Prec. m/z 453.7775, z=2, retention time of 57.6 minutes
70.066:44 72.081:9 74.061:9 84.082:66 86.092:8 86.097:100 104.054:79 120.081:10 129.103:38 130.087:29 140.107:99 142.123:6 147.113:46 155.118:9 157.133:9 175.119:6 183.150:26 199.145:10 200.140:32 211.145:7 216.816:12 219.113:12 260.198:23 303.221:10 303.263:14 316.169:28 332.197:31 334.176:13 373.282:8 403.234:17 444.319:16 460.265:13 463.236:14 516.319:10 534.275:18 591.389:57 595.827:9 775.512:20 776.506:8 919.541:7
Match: MK[Propionyl]FALLK
Match probability: 90%
Modified residues: propionylation on K2
Monoisotopic mass: 905.5408 Da
Error: -0.4 ppm
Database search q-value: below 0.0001
Source protein: Protein disulfide-isomerase A6 (PDIA6, Q15084)
Measured neutral mass: 905.540 Da
Residues whose order the peaks leave open: none
What each peak is: {"84.082": "K-NH3 immonium", "86.097": "L/I immonium", "104.054": "M immonium", "120.081": "F immonium", "129.103": "y1-H2O", "130.087": "y1-NH3", "147.113": "y1", "219.113": "int FA", "260.198": "y2", "316.169": "b2", "332.197": "int K[Propionyl]F", "373.282": "y3", "403.234": "int K[Propionyl]FA", "444.319": "y4", "463.236": "b3", "516.319": "int K[Propionyl]FAL", "534.275": "b4", "591.389": "y5", "775.512": "y6"}

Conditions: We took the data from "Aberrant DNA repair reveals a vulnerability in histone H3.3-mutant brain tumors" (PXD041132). Sampled organism(s): Homo sapiens. Protein cleavage by trypsin. Spectra from Q Exactive HF, fragmentation method HCD.